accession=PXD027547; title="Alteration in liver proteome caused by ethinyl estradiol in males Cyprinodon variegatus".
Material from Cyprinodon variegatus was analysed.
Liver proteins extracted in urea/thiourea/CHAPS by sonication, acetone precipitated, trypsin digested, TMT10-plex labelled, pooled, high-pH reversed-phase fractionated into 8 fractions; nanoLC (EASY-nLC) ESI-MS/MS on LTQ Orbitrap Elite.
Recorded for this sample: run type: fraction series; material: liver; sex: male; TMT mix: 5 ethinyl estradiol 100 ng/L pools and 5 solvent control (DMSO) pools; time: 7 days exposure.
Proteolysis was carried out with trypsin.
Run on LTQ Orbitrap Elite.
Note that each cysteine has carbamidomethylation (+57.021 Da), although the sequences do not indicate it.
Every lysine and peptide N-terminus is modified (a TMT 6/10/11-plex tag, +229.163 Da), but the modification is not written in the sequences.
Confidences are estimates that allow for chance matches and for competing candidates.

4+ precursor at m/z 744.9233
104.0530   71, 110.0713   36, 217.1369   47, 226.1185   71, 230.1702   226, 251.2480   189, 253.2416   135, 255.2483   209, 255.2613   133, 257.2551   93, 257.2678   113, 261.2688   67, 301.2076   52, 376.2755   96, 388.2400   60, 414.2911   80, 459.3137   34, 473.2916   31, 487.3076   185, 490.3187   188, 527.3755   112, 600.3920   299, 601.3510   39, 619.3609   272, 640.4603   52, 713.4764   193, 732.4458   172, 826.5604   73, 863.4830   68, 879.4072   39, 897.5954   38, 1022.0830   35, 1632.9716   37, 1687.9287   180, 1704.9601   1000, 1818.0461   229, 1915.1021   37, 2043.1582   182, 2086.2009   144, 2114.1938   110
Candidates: {"GTVIIIANHGDRIDIPAGAMLENK": 0.99}
Modified residues: only the fixed ones
Precursor mass error: +0.3 ppm
Observed mass: 2975.664 Da
Fragment assignments:
104.05,imm M
110.07,imm H
226.12,internal PAG
230.17,tag ion
376.28,y1
388.24,b2
459.31,a3
473.29,y2-NH3
487.31,b3
490.32,y2
600.39,b4
601.35,y3-H2O
619.36,y3
713.48,b5
732.45,y4
826.56,b6
863.48,y5
897.60,b7
1022.08,b18 2+
1687.93,b14-NH3
1704.96,b14
1818.05,b15
1915.10,b16
2043.16,b18
2086.20,a19
2114.19,b19